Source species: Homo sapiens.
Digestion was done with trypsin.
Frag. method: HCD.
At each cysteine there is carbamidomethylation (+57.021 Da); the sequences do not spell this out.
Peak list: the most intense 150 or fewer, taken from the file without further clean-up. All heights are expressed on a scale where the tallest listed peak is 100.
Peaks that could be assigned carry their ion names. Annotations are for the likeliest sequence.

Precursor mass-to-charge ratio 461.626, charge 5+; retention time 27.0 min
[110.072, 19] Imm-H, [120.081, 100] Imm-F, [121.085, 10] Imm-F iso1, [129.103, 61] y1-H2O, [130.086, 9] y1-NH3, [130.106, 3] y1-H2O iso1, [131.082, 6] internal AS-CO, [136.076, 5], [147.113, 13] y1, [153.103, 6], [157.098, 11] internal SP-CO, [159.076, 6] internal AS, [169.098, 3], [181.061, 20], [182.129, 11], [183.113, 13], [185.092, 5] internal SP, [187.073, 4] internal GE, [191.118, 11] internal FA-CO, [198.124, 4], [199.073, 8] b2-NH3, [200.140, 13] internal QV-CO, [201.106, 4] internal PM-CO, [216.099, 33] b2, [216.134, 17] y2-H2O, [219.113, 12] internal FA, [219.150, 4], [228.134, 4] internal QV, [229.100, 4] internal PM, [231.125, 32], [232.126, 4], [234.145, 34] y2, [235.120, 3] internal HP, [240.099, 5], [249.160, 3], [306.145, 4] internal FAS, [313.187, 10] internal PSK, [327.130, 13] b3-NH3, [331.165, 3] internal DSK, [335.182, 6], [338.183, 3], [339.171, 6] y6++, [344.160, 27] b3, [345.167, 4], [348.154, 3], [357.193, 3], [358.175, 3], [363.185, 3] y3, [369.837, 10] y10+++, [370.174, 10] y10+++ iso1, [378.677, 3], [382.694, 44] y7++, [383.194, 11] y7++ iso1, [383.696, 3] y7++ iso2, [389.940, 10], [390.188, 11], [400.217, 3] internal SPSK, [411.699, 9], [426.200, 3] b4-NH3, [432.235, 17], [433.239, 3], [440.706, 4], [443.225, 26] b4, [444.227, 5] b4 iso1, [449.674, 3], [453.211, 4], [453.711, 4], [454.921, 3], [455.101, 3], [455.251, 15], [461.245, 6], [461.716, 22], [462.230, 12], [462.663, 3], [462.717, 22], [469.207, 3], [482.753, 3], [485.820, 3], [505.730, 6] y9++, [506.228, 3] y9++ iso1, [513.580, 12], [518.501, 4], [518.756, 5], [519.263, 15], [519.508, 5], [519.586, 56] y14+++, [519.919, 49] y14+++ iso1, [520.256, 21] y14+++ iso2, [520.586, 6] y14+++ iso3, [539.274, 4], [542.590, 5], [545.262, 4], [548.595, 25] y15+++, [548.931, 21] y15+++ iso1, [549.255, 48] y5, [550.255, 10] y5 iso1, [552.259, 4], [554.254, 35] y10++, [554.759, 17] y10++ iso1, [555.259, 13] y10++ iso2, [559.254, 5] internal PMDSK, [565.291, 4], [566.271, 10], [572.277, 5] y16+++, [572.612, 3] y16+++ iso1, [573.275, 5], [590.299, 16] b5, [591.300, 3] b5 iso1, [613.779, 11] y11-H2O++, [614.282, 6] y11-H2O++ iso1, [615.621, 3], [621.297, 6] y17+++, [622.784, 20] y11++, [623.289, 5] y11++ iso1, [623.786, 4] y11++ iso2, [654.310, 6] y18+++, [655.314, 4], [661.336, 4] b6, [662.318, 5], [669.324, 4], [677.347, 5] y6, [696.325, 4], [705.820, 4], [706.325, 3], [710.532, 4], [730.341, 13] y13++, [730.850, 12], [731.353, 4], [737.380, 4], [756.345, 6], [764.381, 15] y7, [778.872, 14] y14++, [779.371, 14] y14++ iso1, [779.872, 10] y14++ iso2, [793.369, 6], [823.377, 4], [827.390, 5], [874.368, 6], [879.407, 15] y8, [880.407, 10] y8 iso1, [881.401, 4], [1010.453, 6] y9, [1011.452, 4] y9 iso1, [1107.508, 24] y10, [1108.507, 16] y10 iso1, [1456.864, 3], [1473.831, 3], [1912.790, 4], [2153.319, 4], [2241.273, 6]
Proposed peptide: SQQVFASPSKHPMDSKGEESK - 99%
Calculated monoisotopic mass: 2303.0852 Da
Explained intensity: 70%
Bonds covered: 17 of 20
Protein match: Uncharacterized protein KIAA0930 (KIAA0930, Q6ICG6)
Taxon: Homo sapiens
Neutral mass: 2303.094 Da
Residues whose order the peaks leave open: S1-Q2, S9-K10, G17-E18